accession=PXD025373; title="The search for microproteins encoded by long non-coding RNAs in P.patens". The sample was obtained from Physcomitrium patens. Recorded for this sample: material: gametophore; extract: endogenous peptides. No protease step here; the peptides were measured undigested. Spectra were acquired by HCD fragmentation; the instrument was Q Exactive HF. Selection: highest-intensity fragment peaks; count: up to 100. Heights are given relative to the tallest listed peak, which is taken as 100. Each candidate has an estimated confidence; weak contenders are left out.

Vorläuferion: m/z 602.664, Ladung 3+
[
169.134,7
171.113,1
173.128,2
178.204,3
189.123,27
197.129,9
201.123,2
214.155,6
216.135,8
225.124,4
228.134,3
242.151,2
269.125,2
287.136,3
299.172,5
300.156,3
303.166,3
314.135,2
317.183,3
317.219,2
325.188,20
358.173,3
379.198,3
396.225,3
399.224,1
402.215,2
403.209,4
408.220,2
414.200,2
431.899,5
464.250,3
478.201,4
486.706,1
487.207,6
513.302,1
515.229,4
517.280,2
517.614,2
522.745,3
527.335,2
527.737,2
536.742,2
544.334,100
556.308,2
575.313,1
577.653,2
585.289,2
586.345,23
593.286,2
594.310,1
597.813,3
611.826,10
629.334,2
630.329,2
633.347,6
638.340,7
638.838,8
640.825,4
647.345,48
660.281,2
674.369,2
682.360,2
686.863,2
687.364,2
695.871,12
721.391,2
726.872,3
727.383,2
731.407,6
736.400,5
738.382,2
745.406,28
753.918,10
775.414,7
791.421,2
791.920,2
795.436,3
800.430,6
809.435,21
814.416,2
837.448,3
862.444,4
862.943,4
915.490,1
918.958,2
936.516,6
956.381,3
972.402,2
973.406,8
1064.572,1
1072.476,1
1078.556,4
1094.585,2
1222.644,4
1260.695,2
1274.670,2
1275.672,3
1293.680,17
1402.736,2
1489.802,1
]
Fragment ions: [(189.12, "y(2)+"), (317.18, "y(3)+"), (513.30, "y(5)+"), (216.14, "b(2)+"), (379.20, "b(3)+"), (738.38, "b(7)+"), (837.45, "b(8)+"), (936.52, "b(9)+"), (1094.59, "b(11)+"), (1222.64, "b(12)+"), (611.83, "b(12)++"), (1293.68, "b(13)+"), (647.35, "b(13)++"), (695.87, "b(14)++"), (1489.80, "b(15)+"), (745.41, "b(15)++"), (809.44, "b(16)++"), (171.11, "y(2)-H2O+"), (299.17, "y(3)-H2O+"), (300.16, "y(3)-NH3+"), (399.22, "y(4)-NH3+"), (795.44, "y(8)-H2O+"), (1275.67, "b(13)-H2O+"), (638.34, "b(13)-H2O++"), (686.86, "b(14)-H2O++"), (687.36, "b(14)-NH3++"), (736.40, "b(15)-H2O++"), (800.43, "b(16)-H2O++"), (269.13, "internal-GTQ-H2O"), (287.14, "internal-GTQ"), (303.17, "internal-SSK"), (325.19, "internal-PVQ"), (358.17, "internal-GTQA"), (396.23, "internal-QAPV"), (638.84, "b(13)-H2O++ isotope")]
Shortlist:
1. SKYGSSKVVGTQAPVQLG, probability 0.99
Modifications: none; Explained intensity: 47%; Measured neutral mass: 1804.970 Da